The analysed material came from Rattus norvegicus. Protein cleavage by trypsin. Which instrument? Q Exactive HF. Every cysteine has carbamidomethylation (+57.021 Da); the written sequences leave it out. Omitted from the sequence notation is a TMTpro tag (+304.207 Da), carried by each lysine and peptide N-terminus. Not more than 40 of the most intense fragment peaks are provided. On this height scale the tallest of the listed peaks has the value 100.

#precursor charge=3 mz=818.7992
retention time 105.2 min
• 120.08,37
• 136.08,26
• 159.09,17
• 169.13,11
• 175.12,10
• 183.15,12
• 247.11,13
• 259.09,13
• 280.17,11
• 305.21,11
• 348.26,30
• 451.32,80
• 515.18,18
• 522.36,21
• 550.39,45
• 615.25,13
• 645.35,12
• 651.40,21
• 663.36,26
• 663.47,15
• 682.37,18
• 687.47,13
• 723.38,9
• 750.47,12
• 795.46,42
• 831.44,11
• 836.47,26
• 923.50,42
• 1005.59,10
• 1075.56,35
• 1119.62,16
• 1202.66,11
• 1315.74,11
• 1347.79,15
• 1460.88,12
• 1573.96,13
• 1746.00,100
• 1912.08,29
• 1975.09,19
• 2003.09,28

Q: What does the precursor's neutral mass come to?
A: 2453.376 Da, which is the difference m/z − 1.00728 multiplied by 3.

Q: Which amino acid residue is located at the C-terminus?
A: It is lysine (K).

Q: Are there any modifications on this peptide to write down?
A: No modification to report.

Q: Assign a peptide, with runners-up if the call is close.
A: MTWISPVTLEELVEAK
Confidence: 99%

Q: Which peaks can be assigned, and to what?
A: {"159.09": "imm W", "305.21": "intact tag", "451.32": "y1", "522.36": "y2", "651.40": "y3", "723.38": "b3", "750.47": "y4", "836.47": "b4", "923.50": "b5", "1119.62": "b7", "1202.66": "b8-H2O", "1315.74": "b9-H2O"}

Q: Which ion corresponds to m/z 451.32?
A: m/z 451.32: y1, the last residue (K), charge 1+.